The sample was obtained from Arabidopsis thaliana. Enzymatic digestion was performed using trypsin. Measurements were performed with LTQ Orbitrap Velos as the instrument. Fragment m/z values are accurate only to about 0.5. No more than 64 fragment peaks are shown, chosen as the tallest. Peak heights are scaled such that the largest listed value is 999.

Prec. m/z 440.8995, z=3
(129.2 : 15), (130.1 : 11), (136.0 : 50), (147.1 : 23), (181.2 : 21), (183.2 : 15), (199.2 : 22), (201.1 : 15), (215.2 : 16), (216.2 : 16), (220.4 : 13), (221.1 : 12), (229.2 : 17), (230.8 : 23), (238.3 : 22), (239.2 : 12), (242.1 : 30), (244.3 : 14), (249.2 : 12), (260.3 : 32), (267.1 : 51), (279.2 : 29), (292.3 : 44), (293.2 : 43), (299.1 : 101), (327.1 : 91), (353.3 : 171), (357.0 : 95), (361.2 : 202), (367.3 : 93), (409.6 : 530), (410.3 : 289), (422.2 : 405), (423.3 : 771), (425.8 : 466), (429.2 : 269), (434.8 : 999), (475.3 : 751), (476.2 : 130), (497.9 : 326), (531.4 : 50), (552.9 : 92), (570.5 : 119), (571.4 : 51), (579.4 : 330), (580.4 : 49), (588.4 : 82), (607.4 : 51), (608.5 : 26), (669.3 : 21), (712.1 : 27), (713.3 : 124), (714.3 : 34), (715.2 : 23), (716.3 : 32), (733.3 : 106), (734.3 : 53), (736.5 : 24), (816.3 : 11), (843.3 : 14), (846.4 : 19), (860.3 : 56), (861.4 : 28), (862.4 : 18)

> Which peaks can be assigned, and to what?
y1 at 147.1 | y2 at 260.3 | y4 at 475.3 | y4^2+ at 238.3 | y5 at 588.4 | y8^2+ at 497.9 | y9^2+ at 579.4 | b2 at 327.1 | b5 at 733.3 | b6 at 846.4 | b8^2+ at 531.4 | b5-NH3 at 716.3 | a2 at 299.1 | b5^2+ or y6-H2O^2+ at 367.3 | parent-H2O^3+ at 434.8 | y4 isotope at 476.2 | b5 isotope at 734.3

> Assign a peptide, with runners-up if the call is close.
YYKDYLTNLK (98%)

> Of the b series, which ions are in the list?
b2, b5, b6 and b8.

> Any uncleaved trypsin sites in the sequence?
Cleavage was missed after K3, for a total of 1.

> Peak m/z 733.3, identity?
The peak at m/z 733.3 belongs to b5, i.e. the first 5 residues (YYKDY), charge 1+.

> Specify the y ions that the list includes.
y1, y2, y4, y5, y8 and y9.